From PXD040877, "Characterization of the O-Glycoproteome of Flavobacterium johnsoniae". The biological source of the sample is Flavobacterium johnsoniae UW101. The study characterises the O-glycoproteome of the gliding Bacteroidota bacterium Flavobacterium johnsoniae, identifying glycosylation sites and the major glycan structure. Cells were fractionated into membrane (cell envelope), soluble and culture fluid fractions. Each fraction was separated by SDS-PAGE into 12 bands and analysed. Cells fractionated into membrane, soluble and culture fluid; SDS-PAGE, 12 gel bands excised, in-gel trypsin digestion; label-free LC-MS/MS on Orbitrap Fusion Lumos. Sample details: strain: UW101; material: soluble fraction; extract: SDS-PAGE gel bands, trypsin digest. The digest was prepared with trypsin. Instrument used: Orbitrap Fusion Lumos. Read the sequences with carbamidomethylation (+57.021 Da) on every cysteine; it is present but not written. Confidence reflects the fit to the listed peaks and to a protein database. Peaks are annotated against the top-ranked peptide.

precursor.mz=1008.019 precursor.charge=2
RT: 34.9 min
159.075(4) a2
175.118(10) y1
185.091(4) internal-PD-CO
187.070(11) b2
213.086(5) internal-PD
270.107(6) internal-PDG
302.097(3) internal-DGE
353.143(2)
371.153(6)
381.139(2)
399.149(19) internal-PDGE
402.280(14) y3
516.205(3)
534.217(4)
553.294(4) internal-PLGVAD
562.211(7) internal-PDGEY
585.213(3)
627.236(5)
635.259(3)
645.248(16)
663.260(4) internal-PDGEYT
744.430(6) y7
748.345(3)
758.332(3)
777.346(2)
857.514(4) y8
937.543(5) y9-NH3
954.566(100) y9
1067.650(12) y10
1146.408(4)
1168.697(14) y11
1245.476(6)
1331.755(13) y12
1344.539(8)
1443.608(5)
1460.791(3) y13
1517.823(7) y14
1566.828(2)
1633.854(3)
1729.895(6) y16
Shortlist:
  GEVPDGEYTIPLGVADVKR | 99%
Modifications: none; Calculated monoisotopic mass: 2014.0371 Da; Matched intensity: 77%; Backbone bonds with an ion: 12 of 18; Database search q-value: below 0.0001; From protein: Transketolase, central region (Fjoh_1475, A5FJW2); Residues: 181-199; Precursor neutral mass: 2014.023 Da; Order not shown by the fragments: G1-E2, P4-D5, G13-D16, V17-K18